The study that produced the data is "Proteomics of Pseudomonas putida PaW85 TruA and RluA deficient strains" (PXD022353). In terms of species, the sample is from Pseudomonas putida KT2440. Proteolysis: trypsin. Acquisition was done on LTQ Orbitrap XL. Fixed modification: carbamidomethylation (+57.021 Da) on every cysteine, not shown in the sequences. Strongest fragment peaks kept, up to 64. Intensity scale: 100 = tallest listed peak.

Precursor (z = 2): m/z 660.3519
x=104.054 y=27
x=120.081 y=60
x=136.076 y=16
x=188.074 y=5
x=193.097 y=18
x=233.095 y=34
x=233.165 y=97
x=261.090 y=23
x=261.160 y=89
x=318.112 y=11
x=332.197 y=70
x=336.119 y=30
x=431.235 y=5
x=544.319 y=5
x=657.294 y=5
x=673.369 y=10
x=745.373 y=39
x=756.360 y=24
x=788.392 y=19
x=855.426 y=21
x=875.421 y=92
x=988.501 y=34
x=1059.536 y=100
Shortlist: {"LFALSDELAANR": "99%"}
PTMs: none | Chemical formula: C58H94N16O19 | Cleavages seen: 7 of 11 | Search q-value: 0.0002 | Organism: Pseudomonas putida | Precursor neutral mass: 1318.689 Da | Order not shown by the fragments: L1-F2, A9-R12
Annotation: 120.081 -> imm F | 233.165 -> a2 | 261.160 -> b2 | 332.197 -> b3 | 431.235 -> y4 | 544.319 -> y5 | 673.369 -> y6 | 788.392 -> y7 | 875.421 -> y8 | 988.501 -> y9 | 1059.536 -> y10
Probably mixed in: MEGFVVMDYTK [z=2] - 261.090 -> b2 | 318.112 -> b3 | 657.294 -> y5 | 756.360 -> y6 | 855.426 -> y7